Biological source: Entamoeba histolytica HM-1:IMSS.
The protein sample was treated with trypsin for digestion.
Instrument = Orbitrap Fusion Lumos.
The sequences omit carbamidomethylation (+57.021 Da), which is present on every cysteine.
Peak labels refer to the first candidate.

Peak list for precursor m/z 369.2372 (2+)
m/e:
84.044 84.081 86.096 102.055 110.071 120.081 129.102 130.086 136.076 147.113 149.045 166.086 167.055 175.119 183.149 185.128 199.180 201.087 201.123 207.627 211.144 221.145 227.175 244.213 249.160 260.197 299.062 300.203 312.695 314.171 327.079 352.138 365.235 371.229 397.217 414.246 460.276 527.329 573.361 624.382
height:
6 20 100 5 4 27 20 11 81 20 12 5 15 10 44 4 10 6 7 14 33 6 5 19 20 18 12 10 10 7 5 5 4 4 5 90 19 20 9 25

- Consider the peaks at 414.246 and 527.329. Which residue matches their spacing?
  The interval measures 113.083 and matches leucine or isoleucine (L/I), residue mass 113.084.

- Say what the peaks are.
  86.096 -> immonium L/I; 175.119 -> y1; 183.149 -> a2; 207.627 -> y4^2+; 211.144 -> b2; 312.695 -> y6^2+; 397.217 -> y4-NH3; 414.246 -> y4; 527.329 -> y5; 624.382 -> y6

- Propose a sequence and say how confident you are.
  LPLPAAR - 95%

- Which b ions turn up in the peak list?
  b2.